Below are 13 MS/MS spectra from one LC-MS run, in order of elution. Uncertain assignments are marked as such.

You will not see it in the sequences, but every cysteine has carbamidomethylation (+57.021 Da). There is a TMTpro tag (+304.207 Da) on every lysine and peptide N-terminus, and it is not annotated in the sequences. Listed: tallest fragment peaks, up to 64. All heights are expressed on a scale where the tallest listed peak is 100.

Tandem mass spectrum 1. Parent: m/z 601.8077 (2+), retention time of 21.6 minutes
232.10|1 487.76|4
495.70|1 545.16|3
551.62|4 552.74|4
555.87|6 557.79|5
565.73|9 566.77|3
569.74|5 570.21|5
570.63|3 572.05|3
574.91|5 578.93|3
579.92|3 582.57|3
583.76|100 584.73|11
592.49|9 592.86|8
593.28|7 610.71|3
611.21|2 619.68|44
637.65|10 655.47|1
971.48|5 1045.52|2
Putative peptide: unidentified

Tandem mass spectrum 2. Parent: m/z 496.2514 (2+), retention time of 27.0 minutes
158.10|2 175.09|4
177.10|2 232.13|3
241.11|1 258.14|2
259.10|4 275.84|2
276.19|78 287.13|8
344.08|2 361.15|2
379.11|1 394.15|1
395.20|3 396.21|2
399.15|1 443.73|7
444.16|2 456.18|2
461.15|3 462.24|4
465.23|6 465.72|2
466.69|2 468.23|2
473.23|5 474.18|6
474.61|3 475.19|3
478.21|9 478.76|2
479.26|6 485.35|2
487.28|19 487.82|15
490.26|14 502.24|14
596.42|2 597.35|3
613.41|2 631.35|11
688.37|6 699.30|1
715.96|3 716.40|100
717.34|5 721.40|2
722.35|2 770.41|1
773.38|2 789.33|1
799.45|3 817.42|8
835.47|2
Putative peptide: unknown

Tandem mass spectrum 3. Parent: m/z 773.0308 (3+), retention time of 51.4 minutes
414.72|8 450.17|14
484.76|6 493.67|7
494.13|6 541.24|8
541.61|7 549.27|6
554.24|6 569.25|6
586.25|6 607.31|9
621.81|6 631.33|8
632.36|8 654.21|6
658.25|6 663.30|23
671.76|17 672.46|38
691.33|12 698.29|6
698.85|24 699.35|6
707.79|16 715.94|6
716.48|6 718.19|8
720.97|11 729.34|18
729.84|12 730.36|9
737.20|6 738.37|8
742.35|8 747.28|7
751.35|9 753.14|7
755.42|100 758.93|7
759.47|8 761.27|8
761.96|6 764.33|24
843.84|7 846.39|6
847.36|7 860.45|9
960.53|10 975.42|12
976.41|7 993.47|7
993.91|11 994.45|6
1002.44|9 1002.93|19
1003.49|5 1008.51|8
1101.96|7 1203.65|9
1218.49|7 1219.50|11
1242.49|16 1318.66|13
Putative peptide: no reliable match

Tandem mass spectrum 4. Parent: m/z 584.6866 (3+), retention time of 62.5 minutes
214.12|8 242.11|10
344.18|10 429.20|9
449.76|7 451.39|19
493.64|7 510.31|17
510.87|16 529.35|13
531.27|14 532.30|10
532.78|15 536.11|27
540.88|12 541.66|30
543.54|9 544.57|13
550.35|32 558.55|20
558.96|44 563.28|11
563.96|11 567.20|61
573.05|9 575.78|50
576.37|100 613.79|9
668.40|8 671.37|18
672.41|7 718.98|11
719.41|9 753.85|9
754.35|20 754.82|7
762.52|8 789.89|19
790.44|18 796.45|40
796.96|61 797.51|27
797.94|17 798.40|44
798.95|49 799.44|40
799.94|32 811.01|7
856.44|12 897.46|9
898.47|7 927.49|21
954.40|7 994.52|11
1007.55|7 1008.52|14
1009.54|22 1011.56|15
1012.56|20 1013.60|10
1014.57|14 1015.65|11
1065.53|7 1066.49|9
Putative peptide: ILRPAPEGSPLAAR, probability 50%
Marked peaks: b3++ = 344.18; y5-NH3+ = 510.31; b2+ = 531.27; b7++ = 541.66; b9++ = 613.79; y7+ = 671.37; y7+ iso1 = 672.41; b12++ = 754.35; b13++ = 789.89; y9+ = 897.46; y11+ = 1065.53

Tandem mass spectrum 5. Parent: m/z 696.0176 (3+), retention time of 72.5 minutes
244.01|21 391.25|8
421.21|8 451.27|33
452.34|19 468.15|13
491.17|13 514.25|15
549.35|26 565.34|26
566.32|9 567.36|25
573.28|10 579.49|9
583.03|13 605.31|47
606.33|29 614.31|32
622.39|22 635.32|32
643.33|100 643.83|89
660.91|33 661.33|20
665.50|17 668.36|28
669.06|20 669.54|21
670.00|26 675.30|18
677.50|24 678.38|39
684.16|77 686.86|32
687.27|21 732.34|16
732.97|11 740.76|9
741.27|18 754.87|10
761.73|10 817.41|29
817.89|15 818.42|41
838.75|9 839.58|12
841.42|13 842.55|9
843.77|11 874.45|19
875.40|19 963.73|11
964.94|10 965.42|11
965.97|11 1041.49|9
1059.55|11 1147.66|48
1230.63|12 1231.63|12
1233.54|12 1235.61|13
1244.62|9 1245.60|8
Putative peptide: no confident match

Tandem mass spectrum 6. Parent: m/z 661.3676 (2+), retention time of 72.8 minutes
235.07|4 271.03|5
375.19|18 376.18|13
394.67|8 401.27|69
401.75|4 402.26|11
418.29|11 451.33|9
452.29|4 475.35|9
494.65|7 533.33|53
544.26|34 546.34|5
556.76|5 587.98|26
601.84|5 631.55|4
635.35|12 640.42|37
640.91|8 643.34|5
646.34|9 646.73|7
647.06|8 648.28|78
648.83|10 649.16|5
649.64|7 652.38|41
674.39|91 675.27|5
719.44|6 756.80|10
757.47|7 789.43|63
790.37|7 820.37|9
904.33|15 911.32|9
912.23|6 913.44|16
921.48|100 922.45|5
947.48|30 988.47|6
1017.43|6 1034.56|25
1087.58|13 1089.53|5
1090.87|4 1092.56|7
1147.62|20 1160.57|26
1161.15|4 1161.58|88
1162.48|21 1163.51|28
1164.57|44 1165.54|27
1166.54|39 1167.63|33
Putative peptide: LDDASDLLR, probability 90%
Theoretical neutral mass: 1320.7210 Da
Precursor mass error: -0.3 ppm
Order not shown by the fragments: S5-D6
Marked peaks: y3+ = 401.27; b1+ = 418.29; b2+ = 533.33; b3+ = 648.28; prec-H2O++ = 652.38; y6+ = 674.39; y6+ iso1 = 675.27; b4+ = 719.44; y7+ = 789.43; y7+ iso1 = 790.37; y8+ = 904.33; b6+ = 921.48; b6+ iso1 = 922.45; b7+ = 1034.56; b8+ = 1147.62

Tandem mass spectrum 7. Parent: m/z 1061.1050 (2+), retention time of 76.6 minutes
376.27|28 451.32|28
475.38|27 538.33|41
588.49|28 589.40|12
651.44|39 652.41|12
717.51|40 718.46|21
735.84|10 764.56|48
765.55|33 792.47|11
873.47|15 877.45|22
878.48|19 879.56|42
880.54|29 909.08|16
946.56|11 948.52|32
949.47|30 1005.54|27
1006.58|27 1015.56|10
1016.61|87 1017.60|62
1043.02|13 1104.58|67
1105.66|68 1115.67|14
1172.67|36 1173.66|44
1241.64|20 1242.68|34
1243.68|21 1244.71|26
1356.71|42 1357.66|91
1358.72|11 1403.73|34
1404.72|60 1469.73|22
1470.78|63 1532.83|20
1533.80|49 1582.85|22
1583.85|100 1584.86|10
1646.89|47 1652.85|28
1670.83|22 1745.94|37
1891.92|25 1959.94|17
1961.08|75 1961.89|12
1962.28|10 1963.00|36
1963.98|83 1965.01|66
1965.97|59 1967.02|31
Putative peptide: no peptide assigned

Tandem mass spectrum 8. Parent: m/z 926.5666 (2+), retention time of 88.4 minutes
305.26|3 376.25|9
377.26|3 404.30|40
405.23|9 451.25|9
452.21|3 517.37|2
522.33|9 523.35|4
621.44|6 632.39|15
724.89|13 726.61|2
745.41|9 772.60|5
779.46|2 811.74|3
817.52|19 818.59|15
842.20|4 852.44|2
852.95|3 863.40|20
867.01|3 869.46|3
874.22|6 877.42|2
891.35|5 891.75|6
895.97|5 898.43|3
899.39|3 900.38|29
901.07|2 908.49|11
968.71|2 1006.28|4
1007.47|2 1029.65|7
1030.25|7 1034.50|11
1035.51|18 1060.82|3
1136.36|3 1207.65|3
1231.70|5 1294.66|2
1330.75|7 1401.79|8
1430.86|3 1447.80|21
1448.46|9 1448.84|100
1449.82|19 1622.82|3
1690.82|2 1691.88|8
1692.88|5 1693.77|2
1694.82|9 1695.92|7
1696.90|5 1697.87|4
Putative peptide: VVGREGKLTER, probability 35%
Marked peaks: a1+ = 376.25; b1+ = 404.30; y3+ = 405.23; y10++ = 724.89; a5+ = 817.52; b8+ = 1447.80; y10+ = 1448.84; y10+ iso1 = 1449.82

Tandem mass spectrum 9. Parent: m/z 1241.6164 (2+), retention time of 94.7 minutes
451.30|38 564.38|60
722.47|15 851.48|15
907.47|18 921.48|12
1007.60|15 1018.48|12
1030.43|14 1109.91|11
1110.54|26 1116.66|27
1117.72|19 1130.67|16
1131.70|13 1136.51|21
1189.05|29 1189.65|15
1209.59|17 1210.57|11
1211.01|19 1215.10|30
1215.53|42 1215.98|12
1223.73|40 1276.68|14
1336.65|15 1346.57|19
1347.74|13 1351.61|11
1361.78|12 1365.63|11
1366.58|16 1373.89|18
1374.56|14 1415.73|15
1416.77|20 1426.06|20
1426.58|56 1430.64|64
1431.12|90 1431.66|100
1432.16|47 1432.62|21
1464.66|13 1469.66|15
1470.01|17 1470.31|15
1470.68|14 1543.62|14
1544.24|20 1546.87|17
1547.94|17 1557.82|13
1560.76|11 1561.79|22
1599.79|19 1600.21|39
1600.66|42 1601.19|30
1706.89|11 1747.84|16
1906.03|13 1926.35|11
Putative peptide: none found

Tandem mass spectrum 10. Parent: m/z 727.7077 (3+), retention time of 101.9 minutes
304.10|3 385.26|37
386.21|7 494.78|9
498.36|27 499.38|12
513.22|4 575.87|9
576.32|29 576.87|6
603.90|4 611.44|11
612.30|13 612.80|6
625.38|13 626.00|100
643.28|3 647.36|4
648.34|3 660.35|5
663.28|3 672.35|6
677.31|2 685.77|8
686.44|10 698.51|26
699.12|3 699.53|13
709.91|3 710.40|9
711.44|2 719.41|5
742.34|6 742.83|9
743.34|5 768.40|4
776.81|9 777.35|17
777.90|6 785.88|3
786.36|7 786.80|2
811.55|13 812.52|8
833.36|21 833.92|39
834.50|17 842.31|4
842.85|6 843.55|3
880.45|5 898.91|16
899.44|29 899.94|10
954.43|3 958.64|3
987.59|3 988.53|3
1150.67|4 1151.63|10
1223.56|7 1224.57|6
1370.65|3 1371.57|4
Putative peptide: unassigned

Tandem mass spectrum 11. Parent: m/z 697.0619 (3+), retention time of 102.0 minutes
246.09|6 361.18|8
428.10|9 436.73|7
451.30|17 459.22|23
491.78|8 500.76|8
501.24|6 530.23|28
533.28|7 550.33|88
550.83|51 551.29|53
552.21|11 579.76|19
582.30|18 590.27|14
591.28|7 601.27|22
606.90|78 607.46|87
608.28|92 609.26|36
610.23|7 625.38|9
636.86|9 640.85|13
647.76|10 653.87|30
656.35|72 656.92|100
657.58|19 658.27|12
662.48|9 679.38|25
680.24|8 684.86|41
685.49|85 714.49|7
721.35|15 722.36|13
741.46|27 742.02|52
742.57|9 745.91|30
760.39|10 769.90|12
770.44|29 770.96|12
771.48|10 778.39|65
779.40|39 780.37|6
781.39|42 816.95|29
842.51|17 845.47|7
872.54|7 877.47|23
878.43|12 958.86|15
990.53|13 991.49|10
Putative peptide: unidentified

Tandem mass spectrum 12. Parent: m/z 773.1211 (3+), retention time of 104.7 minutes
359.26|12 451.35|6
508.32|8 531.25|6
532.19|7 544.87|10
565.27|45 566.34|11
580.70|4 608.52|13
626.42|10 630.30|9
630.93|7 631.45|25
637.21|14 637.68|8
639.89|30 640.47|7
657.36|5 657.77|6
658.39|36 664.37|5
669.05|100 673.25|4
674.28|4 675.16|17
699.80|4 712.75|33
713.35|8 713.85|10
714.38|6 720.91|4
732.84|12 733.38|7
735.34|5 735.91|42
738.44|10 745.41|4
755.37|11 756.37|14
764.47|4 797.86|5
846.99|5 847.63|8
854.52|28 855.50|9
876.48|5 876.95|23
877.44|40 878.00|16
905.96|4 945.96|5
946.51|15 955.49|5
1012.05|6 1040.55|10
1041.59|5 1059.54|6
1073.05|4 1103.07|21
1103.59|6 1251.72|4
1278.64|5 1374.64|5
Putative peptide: not identified

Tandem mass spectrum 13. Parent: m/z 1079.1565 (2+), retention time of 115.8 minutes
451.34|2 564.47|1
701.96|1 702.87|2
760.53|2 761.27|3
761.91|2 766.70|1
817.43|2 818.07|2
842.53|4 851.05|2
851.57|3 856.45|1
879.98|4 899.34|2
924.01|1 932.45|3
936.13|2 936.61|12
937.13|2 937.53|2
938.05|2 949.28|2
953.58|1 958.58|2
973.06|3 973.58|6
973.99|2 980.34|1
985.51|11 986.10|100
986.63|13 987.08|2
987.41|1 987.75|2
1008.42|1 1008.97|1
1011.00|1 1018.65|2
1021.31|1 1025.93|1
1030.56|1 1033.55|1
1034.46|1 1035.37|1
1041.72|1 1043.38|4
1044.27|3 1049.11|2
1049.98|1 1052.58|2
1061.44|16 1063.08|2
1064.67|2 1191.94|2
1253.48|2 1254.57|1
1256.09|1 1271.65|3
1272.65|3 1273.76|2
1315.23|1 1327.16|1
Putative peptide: not identified

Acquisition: Species of origin: Streptomyces formicae. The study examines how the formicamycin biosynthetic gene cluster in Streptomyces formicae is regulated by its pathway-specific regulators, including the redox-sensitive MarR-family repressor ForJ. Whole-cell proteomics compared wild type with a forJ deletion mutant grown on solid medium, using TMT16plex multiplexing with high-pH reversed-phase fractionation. Experimental condition: material: whole-cell biomass; medium: SFM agar; time: 5 days growth. Protease for the digest: trypsin. For these measurements the instrument was Orbitrap Eclipse and fragmentation was done by CID. Fragment masses are of low resolution, good to about 0.5 m/z.